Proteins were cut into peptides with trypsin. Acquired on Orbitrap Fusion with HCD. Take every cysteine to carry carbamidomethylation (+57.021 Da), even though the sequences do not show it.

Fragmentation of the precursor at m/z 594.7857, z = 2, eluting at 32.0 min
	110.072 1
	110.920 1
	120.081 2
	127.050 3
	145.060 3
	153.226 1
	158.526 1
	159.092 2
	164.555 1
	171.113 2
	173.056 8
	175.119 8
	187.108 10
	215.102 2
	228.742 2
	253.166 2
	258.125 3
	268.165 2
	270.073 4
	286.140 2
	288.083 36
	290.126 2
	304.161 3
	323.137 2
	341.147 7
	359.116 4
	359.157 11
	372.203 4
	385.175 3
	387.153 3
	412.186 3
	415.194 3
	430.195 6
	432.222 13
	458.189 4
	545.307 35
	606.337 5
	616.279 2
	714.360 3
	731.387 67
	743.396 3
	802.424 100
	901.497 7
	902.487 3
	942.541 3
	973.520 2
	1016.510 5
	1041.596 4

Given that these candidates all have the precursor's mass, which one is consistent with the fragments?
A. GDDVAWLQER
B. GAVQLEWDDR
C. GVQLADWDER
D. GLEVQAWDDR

Answer: A
b and y ions matched in the spectrum: 12 for A, 1 for B, 2 for C and 2 for D.

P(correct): 0.99
Fragment assignments:
y1	175.12
y2	304.16
y3	432.22
y4	545.31
y5	731.39
y6	802.42
y7	901.50
y8	1016.51
b2	173.06
b3	288.08
b4	387.15
b5	458.19
y3-NH3	415.19
y5-NH3	714.36
b3-H2O	270.07
a2	145.06
a4	359.16
a5	430.20
VA internal	171.11
DV-CO internal	187.11
DV internal	215.10
AW internal	258.13
DVA internal	286.14
imm W	159.09